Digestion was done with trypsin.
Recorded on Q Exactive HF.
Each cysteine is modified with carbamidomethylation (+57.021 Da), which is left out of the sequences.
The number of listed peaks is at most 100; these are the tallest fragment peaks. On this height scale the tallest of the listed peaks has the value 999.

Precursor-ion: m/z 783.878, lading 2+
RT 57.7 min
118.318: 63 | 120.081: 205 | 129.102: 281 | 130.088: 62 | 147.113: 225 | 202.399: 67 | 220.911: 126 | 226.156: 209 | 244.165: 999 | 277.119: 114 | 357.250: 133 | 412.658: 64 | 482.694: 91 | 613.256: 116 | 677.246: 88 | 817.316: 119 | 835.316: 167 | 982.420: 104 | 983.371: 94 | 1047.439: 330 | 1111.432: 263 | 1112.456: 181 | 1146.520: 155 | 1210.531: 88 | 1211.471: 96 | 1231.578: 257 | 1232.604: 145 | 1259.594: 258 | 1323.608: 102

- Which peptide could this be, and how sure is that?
  RM[+15.9949]EEDGTFEVLPK - 99%

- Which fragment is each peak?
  {"y1+": 147.113, "y2+": 244.165, "y3+": 357.250, "b5+": 677.246, "b7+": 835.316, "b9+": 1111.432, "b11+": 1323.608, "y1-H2O+": 129.102, "y1-NH3+": 130.088, "y2-H2O+": 226.156, "b5-CH4SO+": 613.256, "b7-H2O+": 817.316, "b8-H2O++": 482.694, "b9-CH4SO+": 1047.439, "b11-CH4SO+": 1259.594, "FE internal": 277.119, "immonium F": 120.081}

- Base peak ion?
  The peak at m/z 244.165 belongs to y2+, i.e. the last 2 residues (PK), charge 1+.

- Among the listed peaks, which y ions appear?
  y1, y2 and y3.